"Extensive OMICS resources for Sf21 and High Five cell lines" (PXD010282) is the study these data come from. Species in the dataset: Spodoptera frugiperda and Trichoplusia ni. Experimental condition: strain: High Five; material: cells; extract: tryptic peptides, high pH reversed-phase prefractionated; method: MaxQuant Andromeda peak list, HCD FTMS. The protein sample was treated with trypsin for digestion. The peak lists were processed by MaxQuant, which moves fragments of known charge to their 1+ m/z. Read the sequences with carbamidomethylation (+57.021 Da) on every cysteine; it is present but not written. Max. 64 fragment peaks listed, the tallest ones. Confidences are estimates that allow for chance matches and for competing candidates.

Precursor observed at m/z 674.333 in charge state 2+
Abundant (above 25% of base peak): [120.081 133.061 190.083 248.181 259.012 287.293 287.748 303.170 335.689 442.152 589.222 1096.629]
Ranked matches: {"DPDNFPFVILGN": "90%"}
Modifications: none; Calculated monoisotopic mass: 1346.6507 Da; Intensity explained: 56%; Measured neutral mass: 1346.651 Da; Peptide ends: one end was not made by the enzyme
Interpreted peaks: y(1) at 133.06 | y(2) at 190.08 | y(3) at 303.17 | b(4) at 442.15 | b(5) at 589.22 | imm. F at 120.08